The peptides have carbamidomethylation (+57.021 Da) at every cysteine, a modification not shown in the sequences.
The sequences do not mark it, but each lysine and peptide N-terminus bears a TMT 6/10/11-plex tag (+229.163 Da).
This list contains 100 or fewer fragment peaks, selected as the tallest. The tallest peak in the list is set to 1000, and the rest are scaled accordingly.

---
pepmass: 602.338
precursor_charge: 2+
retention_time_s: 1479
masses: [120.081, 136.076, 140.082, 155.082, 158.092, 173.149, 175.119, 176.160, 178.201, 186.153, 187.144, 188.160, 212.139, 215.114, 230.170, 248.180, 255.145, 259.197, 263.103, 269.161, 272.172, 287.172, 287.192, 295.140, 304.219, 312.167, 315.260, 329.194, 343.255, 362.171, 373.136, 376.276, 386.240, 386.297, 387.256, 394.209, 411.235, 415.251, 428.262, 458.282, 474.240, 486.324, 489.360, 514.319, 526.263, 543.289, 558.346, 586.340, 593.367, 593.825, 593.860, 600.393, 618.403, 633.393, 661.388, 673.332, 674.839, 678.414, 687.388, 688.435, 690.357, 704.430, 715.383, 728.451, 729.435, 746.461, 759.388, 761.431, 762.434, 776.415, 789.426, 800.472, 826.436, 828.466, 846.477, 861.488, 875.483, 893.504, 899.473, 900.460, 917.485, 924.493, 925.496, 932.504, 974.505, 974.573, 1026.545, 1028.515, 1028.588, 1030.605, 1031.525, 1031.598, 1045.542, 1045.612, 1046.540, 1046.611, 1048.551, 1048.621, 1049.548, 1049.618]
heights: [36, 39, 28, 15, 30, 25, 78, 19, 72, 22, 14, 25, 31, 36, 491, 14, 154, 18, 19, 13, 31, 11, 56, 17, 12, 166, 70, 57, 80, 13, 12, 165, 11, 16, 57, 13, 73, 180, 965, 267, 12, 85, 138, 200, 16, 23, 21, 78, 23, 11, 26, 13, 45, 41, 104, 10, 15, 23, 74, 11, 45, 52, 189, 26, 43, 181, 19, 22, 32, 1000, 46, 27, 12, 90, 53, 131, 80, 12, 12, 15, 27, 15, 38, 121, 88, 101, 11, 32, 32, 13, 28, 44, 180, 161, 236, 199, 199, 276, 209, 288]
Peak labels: 120.081 is imm. F | 155.082 is internal GP | 158.092 is y1-NH3 | 175.119 is y1 | 230.170 is tag ion | 255.145 is y2-NH3 | 259.197 is a1 | 263.103 is internal FD | 272.172 is y2 | 287.192 is b1 | 312.167 is y3-NH3 | 329.194 is y3 | 362.171 is internal VFD | 387.256 is a2 | 411.235 is y4-NH3 | 415.251 is b2 | 428.262 is y4 | 486.324 is a3 | 514.319 is b3 | 526.263 is y5-NH3 | 543.289 is y5 | 593.825 is precursor-NH3++ | 633.393 is a4 | 661.388 is b4 | 673.332 is y6-NH3 | 690.357 is y6 | 759.388 is b5-NH3 | 776.415 is b5 | 789.426 is y7 | 875.483 is b6 | 899.473 is y8-H2O | 900.460 is y8-NH3 | 917.485 is y8 | 932.504 is b7
Proposed sequence: GQVFDVGPR [secure, 99%]
Modified residues: only the fixed ones
Molecular formula: C51[13C]4H87N14[15N]O15
Monoisotopic mass: 1202.6611 Da
Matched intensity: 49%
Bond coverage: 8 of 8
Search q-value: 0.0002
Observed mass: 1202.661 Da

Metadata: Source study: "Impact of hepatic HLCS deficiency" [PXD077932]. Sample: Mus musculus. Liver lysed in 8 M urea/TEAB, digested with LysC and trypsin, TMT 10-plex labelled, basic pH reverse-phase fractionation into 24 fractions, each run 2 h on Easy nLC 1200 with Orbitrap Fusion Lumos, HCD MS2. Conditions of this sample: run type: fraction series; material: liver; genotype: Hlcs floxed; time: 24 h fasted; tmt mix: eGFP-injected control and iCre-injected Hlcs liver knockout; fraction: 1. Peptides were generated by digestion with trypsin. The instrument was Orbitrap Fusion Lumos, and the fragmentation method was HCD.